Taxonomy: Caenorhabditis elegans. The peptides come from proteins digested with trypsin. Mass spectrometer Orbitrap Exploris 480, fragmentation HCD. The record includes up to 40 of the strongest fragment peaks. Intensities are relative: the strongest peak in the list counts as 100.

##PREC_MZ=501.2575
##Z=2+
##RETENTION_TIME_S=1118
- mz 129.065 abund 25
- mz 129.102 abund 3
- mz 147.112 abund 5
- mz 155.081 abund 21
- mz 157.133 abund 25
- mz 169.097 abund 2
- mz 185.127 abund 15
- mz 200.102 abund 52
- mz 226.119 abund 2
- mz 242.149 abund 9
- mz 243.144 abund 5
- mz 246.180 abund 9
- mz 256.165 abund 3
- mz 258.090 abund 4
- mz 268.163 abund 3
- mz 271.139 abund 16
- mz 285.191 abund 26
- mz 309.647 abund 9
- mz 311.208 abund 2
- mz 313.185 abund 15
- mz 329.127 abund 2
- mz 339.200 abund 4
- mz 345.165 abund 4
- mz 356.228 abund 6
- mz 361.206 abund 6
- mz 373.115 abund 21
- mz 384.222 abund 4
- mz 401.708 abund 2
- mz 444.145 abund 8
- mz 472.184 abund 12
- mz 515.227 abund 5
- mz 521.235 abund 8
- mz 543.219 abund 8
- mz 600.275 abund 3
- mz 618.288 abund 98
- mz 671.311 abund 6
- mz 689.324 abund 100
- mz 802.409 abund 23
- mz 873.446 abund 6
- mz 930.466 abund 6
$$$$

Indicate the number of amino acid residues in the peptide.
Residues: 10.

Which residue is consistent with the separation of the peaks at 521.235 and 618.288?
The gap is 97.053, which matches proline (P), residue mass 97.053.

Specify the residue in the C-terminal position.
Lysine (K)

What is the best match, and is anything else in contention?
* AGAIAPC[+57.0215]DVK, very strong

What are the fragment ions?
129.065: b2
129.102: y1-H2O
147.112: y1
157.133: int(AI-CO)
169.097: int(AP)
185.127: int(AI)
200.102: b3
242.149: int(GAI)
246.180: y2
256.165: int(AIA)
258.090: int(PC[+57.0215])
285.191: a4
309.647: y5++
313.185: b4
329.127: int(APC[+57.0215])
345.165: y6++
356.228: a5
361.206: y3
373.115: int(PC[+57.0215]D)
384.222: b5
401.708: y7++
472.184: int(PC[+57.0215]DV)
521.235: y4
600.275: y5-H2O
618.288: y5
671.311: y6-H2O
689.324: y6
802.409: y7
873.446: y8
930.466: y9

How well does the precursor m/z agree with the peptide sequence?
m/z (calc) = 501.2579; error = -0.7 ppm.